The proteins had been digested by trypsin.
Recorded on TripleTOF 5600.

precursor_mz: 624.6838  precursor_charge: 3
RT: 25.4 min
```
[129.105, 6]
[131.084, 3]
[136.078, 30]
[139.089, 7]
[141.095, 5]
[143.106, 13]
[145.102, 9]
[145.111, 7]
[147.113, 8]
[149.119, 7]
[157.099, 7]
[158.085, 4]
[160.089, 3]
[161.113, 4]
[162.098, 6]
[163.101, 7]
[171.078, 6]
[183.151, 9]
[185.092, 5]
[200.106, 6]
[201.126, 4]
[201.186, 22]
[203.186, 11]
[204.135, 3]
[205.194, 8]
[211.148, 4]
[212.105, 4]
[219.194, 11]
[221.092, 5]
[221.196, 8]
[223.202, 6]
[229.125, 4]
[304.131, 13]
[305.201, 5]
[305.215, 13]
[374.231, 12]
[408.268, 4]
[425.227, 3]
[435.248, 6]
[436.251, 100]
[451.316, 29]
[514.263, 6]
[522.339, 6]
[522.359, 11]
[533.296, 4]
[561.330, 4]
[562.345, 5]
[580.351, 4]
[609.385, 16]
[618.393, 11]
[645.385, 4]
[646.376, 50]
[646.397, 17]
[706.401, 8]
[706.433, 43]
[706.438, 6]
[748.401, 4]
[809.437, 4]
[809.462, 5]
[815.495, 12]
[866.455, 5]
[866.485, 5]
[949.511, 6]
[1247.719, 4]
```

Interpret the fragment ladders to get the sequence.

The precursor ion at m/z 624.6838 carries charge 3+, so its neutral mass is 1871.030 Da.

Here is the y series, read from the C-terminus and starting from water plus a proton (19.018):
y1 451.316: +432.298 = K(+304.21)
y2 522.359: +71.043 = A
y3 609.385: +87.026 = S
y4 706.438: +97.053 = P
Remaining mass between the last y ion and MH+: 1165.60 = an unassigned stretch

Reading the b ions from the N-terminus, with a proton (1.007) as the start:
b1 436.251: +435.244 = M with the terminal +304.21
b2 533.296: +97.045 = P
b3 646.397: +113.101 = L/I
b4 809.462: +163.065 = Y
b5 866.485: +57.023 = G

b 866.485 plus y 706.438 differs from the neutral mass plus two protons by 300.12 = a gap, perhaps H + Y, or N + W

Sequence with mass gaps: [+304.2054]-MPLYG{300.12}PSAK[+304.2054]. Any L could be I.

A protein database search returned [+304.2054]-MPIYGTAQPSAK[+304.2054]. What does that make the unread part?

300.12 Da is TAQ, whose residues add up to 300.143.
Calculated mass 1871.044 Da; observed 1871.030 Da.

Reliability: firm
Fragment matches:
* 436.251 = b1
* 136.078 = imm(Y)
* 451.316 = y1
* 646.397 = b3
* 609.385 = y3
* 305.215 = intact tag
* 522.359 = y2
* 618.393 = a3
* 949.511 = b6-H2O
* 706.438 = y4
* 809.462 = b4
* 866.485 = b5
* 305.201 = y3^2
* 533.296 = b2